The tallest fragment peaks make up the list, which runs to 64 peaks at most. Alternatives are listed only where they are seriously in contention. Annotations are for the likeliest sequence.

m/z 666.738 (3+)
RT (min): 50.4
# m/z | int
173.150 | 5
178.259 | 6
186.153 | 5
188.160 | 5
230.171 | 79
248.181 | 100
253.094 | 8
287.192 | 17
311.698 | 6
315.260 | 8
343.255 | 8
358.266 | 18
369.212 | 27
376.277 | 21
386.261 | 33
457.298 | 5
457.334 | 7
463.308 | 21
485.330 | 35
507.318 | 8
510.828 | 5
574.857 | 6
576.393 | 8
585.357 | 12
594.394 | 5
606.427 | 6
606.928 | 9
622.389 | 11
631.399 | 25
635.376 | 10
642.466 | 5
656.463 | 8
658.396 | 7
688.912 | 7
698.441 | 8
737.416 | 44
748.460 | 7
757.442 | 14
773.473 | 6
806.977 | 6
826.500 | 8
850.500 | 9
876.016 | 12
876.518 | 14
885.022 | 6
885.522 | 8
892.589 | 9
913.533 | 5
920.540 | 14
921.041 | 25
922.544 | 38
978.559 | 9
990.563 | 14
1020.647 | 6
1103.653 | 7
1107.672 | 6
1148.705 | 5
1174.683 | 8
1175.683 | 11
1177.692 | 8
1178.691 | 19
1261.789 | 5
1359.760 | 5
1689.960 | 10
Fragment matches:
376.277 → y1 +K[TMT6plex]
622.389 → y3 +M[Oxidation]V
311.698 → y3(2+)
850.500 → y5 +VE
806.977 → y9(2+)
1148.705 → b5
574.857 → b5(2+)
688.912 → b7(2+) +VE
358.266 → y1-18
457.334 → y2-18
230.171 → whole tag
Peptide matches:
#1 [TMT6plex]-RYK[TMT6plex]ELVEM[Oxidation]VK[TMT6plex] (more likely than not)
Precursor neutral mass: 1997.192 Da

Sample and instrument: The sample derives from Cricetulus griseus. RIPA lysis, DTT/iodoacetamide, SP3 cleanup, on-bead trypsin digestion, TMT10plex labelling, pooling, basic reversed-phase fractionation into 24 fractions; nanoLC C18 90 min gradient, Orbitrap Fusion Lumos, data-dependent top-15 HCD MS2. Digestion was done with trypsin. Instrument: Orbitrap Fusion Lumos; fragmentation: HCD.